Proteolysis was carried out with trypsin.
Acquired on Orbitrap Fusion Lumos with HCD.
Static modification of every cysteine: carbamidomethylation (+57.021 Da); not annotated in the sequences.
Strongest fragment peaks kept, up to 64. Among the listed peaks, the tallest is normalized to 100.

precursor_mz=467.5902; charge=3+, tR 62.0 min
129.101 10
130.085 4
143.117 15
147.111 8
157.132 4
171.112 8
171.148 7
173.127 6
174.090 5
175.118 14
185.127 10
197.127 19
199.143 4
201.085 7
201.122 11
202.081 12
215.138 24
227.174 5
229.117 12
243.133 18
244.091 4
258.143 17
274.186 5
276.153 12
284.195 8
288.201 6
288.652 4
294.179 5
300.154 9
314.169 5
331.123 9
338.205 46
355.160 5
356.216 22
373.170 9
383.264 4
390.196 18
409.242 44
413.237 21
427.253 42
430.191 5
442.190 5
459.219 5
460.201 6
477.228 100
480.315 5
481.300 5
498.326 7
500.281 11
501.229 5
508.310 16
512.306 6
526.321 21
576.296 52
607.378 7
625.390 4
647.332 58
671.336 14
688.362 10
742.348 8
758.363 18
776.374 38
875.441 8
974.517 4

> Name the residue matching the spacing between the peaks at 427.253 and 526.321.
A residue mass of 99.068, that of valine (V), matches the observed gap of 99.068.

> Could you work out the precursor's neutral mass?
1399.749 Da; that is (m/z − 1.00728) times 3.

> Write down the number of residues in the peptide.
Peptide length = 13 residues.

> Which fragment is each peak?
147.111 = y1+, 276.153 = y2+, 390.196 = y3+, 477.228 = y4+, 576.296 = y5+, 288.652 = y5++, 647.332 = y6+, 776.374 = y7+, 875.441 = y8+, 974.517 = y9+, 243.133 = b2+, 356.216 = b3+, 427.253 = b4+, 526.321 = b5+, 625.390 = b6+, 129.101 = y1-H2O+, 130.085 = y1-NH3+, 258.143 = y2-H2O+, 373.170 = y3-NH3+, 459.219 = y4-H2O+, 460.201 = y4-NH3+, 758.363 = y7-H2O+, 338.205 = b3-H2O+, 409.242 = b4-H2O+, 508.310 = b5-H2O+, 607.378 = b6-H2O+, 215.138 = a2+, 498.326 = a5+, 143.117 = internal AV-CO, 157.132 = internal LA-CO, 171.112 = internal AV, 171.148 = internal VV-CO, 185.127 = internal LA, 199.143 = internal VV, 201.085 = internal EA, 201.122 = internal VE-CO, 202.081 = internal SN, 227.174 = internal IL, 229.117 = internal VE, 244.091 = internal NE, 284.195 = internal LAV, 300.154 = internal VEA, 331.123 = internal SNE, 383.264 = internal LAVV, 430.191 = internal VSNE

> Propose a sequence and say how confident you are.
#1 EILAVVEAVSNEK - firm, 99%

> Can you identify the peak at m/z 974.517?
Assignment for m/z 974.517: y9+, i.e. the last 9 residues (VVEAVSNEK), charge 1+.

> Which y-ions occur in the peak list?
y1, y2, y3, y4, y5, y6, y7, y8 and y9.

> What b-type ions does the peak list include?
b2, b3, b4, b5 and b6.